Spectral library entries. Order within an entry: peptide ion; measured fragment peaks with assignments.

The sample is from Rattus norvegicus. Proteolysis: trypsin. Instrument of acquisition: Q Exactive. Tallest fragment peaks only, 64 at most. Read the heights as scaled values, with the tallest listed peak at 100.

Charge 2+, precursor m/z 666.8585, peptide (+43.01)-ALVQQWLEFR
98.060 / 2
101.071 / 6 [imm(Q)]
112.076 / 2
115.050 / 13 [b1]
117.102 / 5
120.081 / 7 [imm(F)]
132.102 / 2
136.076 / 3
146.092 / 3
157.134 / 6
158.093 / 2 [y1-NH3]
159.092 / 5 [imm(W)]
175.119 / 15 [y1]
183.112 / 2
185.165 / 20 [internal-LV-CO]
200.139 / 12 [a2]
212.104 / 2
213.160 / 6 [internal-LV]
228.134 / 100 [b2]
236.871 / 4
239.114 / 3
240.098 / 5
257.123 / 10 [internal-QQ]
284.197 / 3
299.208 / 4 [a3]
305.161 / 4 [y2-NH3]
310.175 / 2
322.212 / 34
327.202 / 22 [b3]
341.219 / 3 [internal-LVQ]
355.067 / 3
356.193 / 5 [internal-VQQ]
359.028 / 8
398.181 / 2
426.177 / 5
434.271 / 2
443.205 / 2 [internal-QQW]
448.183 / 2
451.230 / 25 [y3]
469.277 / 3 [internal-LVQQ]
561.214 / 4
564.313 / 25 [y4]
625.139 / 4
646.554 / 13
663.417 / 3
733.356 / 3
750.390 / 48 [y5]
844.575 / 2
860.442 / 3 [y6-H2O]
861.423 / 12 [y6-NH3]
878.449 / 53 [y6]
971.478 / 2
988.494 / 17 [y7-H2O]
989.484 / 26 [y7-NH3]
1006.508 / 91 [y7]
1071.548 / 2
1105.574 / 34 [y8]
1297.649 / 4
1334.831 / 10
Match confidence: fairly confident, 85%

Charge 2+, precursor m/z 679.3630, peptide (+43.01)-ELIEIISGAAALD
96.899 / 10
99.949 / 5
102.068 / 38
108.611 / 5
113.060 / 8
117.091 / 9
124.081 / 25
129.147 / 6
131.070 / 7
133.086 / 100
145.061 / 5 [a1]
146.094 / 14
153.564 / 5
157.133 / 6
173.056 / 72 [b1]
177.112 / 27
185.129 / 6
221.138 / 6
236.776 / 10
243.134 / 13
247.129 / 18 [y2]
278.146 / 5
286.140 / 66 [b2]
314.169 / 6
345.154 / 26
356.218 / 12 [internal-LIE]
358.171 / 11
399.222 / 30 [b3]
443.263 / 7
471.255 / 12
517.228 / 7
528.264 / 46 [b4]
564.261 / 5
600.293 / 6
641.346 / 28 [b5]
665.426 / 6
713.386 / 6
754.430 / 10 [b6]
758.621 / 5
771.568 / 5
772.421 / 11
788.501 / 7
Match confidence: fairly confident, 90%

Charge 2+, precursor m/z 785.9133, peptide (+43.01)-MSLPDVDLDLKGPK
110.071 / 3
120.081 / 9
129.101 / 3 [y1-H2O]
130.086 / 2 [y1-NH3]
136.075 / 4
147.112 / 7 [y1]
157.097 / 2
173.128 / 4 [internal-SL-CO]
175.054 / 13 [b1]
185.091 / 3 [internal-PD-CO]
186.908 / 3
197.128 / 2
199.180 / 4
201.122 / 4 [internal-SL]
213.087 / 8 [internal-PD]
215.139 / 3
216.097 / 2
219.080 / 3
227.175 / 2
243.133 / 3
244.075 / 17 [b2-H2O]
249.160 / 4
262.086 / 23 [b2]
267.116 / 2
290.150 / 2
295.110 / 2
301.186 / 3 [y3]
312.156 / 2 [internal-PDV]
313.151 / 2
329.164 / 5
347.174 / 2 [a3]
357.157 / 8 [b3-H2O]
361.185 / 2
372.177 / 3
375.166 / 2 [b3]
394.179 / 3
427.181 / 3 [internal-PDVD]
429.283 / 4 [y4]
533.285 / 2
540.268 / 2 [internal-PDVDL]
542.368 / 4 [y5]
657.393 / 2 [y6]
768.388 / 4
770.472 / 3 [y7]
821.373 / 2
885.508 / 9 [y8]
896.473 / 3
902.489 / 3
933.407 / 2
939.127 / 2
953.497 / 2
978.886 / 2
984.571 / 6 [y9]
989.519 / 4
998.245 / 3
1038.544 / 2
1065.452 / 3
1099.591 / 7 [y10]
1102.610 / 4
1178.530 / 4
1196.651 / 86 [y11]
1198.642 / 2
1309.599 / 8
1570.829 / 100
Match confidence: fairly confident, 85%

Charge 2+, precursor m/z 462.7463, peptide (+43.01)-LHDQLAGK
64.420 / 3
66.754 / 3
67.758 / 45
70.066 / 15
71.515 / 4
72.081 / 12
84.081 / 29 [imm(K-NH3)]
86.097 / 46 [imm(L/I)]
88.040 / 6 [imm(D)]
91.058 / 4
101.108 / 8 [imm(K)]
110.072 / 60 [imm(H)]
116.872 / 3
120.081 / 6
129.102 / 47 [a1]
130.086 / 21 [y1-NH3]
133.061 / 8
136.076 / 6
147.113 / 24 [y1]
157.098 / 8 [b1]
158.092 / 3
166.061 / 7
175.119 / 5
186.124 / 8 [y2-H2O]
187.107 / 6 [y2-NH3]
204.134 / 31 [y2]
223.156 / 8
234.124 / 4
244.093 / 11 [internal-DQ]
245.709 / 4
251.151 / 14
253.094 / 7 [internal-HD]
275.171 / 18 [y3]
294.156 / 9 [b2]
325.707 / 5
343.867 / 3
357.177 / 7 [internal-DQL]
359.029 / 9
404.059 / 4
409.182 / 5 [b3]
423.728 / 3
480.259 / 3
494.235 / 9 [internal-HDQL]
499.284 / 4 [y5-NH3]
516.307 / 6 [y5]
520.214 / 5 [b4-NH3]
537.239 / 20 [b4]
565.276 / 6
607.320 / 5
622.328 / 3 [a5]
631.339 / 30 [y6]
633.301 / 5 [b5-NH3]
650.316 / 9 [b5]
678.348 / 4
768.398 / 100 [y7]
881.479 / 22
907.463 / 16
924.487 / 14 [prec]
Match confidence: fairly confident, 90%